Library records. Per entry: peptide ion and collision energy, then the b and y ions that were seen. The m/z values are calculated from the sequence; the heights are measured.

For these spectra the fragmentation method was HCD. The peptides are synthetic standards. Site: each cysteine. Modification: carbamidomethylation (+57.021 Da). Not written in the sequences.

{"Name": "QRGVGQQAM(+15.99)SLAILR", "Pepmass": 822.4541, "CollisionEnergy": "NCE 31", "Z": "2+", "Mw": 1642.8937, "data": [[175.119,100,"y1"],[285.167,21,"b2"],[288.203,12,"y2"],[401.287,7,"y3"],[441.257,6,"b4"],[472.324,11,"y4"],[585.408,10,"y5"],[586.796,6,"b11²⁺"],[622.314,10,"b12²⁺"],[626.337,6,"b6"],[672.440,18,"y6"],[754.395,9,"b7"],[825.433,6,"b8"],[1243.621,7,"b12"],[1359.741,7,"y13"],[1469.789,13,"b14"]]}

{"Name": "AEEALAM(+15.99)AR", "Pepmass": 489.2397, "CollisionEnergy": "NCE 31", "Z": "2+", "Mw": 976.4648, "data": [[175.119,6,"y1"],[201.087,100,"b2"],[232.618,1,"y4²⁺"],[246.156,13,"y2"],[289.160,11,"y5²⁺"],[324.679,2,"y6²⁺"],[330.130,29,"b3"],[393.191,21,"y3"],[401.167,13,"b4"],[464.229,82,"y4"],[514.251,4,"b5"],[577.313,57,"y5"],[648.350,60,"y6"],[732.323,1,"b7"],[777.392,76,"y7"]]}

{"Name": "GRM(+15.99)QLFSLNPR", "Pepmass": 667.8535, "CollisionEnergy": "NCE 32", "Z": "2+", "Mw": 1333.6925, "data": [[175.119,52,"y1"],[214.130,44,"b2"],[272.172,84,"y2"],[361.165,13,"b3"],[386.215,30,"y3"],[489.224,5,"b4"],[499.299,23,"y4"],[561.292,10,"y9²⁺"],[586.331,63,"y5"],[602.308,13,"b5"],[733.399,100,"y6"],[749.376,7,"b6"],[836.408,10,"b7"],[846.483,46,"y7"],[949.492,15,"b8"],[974.542,30,"y8"],[1063.535,39,"b9"],[1121.577,10,"y9"],[1160.588,5,"b10"]]}